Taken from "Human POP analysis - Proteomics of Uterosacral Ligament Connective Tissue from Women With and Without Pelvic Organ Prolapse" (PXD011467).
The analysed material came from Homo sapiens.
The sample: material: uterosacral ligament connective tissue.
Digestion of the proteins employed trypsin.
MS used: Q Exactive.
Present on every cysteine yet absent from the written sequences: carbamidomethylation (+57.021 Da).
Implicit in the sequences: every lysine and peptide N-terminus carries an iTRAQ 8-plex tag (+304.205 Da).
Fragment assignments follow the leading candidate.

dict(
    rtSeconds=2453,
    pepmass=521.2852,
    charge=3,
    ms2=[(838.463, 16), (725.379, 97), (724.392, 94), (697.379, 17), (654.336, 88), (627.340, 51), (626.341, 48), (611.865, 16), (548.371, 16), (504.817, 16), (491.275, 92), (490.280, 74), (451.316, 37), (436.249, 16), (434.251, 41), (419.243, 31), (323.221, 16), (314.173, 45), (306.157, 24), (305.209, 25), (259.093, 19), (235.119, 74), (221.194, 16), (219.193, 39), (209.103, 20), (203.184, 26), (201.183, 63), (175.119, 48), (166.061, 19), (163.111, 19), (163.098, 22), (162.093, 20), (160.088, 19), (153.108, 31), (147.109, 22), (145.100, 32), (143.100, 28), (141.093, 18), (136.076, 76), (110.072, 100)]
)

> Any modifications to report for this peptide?
None to report.

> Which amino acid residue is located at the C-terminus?
R (arginine).

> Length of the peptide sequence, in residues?
The peptide has 11 residues.

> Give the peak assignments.
175.12 y1 +R, 306.16 y2 +M, 419.24 y3 +I, 490.28 y4 +A, 627.34 y5 +H, 314.17 y5^2+, 724.39 y6 +P, 434.25 b1 +E, 491.28 b2 +G, 654.34 b3 +Y, 725.38 b4 +A, 838.46 b5 +L, 626.34 a3, 697.38 a4, 209.10 int(HA), 235.12 int(PH), 110.07 imm(H), 136.08 imm(Y)

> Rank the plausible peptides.
#1 EGYALPHAIMR, 99%

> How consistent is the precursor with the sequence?
Theoretical m/z 521.2869; mass error -3.3 ppm.